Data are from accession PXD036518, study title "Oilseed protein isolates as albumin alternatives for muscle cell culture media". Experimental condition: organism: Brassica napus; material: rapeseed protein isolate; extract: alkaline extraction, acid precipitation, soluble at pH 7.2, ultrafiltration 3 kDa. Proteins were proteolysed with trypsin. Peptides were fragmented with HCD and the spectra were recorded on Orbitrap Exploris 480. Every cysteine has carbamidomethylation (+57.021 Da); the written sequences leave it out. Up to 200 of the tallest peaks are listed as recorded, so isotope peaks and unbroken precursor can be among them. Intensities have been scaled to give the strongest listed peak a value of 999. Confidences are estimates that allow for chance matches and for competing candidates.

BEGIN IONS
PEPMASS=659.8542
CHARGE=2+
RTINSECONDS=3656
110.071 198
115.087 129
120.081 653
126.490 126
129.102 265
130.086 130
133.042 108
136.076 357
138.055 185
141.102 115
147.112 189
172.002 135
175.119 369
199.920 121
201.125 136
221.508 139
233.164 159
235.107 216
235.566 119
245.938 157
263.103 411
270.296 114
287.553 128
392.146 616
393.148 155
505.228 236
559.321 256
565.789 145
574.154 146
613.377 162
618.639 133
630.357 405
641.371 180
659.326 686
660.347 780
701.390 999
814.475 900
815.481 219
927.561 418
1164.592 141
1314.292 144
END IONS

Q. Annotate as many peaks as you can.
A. 175.119 (y1 +R), 559.321 (y5), 630.357 (y6 +A), 701.390 (y7 +A), 814.475 (y8 +L), 927.561 (y9 +L), 263.103 (b2 +FD), 392.146 (b3 +E), 505.228 (b4 +L), 235.107 (a2), 120.081 (imm(F)), 393.148 (b3 isotope), 815.481 (y8 isotope)

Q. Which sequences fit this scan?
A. FDELLAAIEAAR
Estimated confidence: very strong, 99%
Alternative assignments: none

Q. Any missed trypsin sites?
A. Missed cleavages: none.

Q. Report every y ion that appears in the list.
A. y1, y5, y6, y7, y8 and y9.

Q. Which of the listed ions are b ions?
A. b2, b3 and b4.

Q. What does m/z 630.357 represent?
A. At m/z 630.357 the ion is y6, which denotes the last 6 residues (AIEAAR), charge 1+.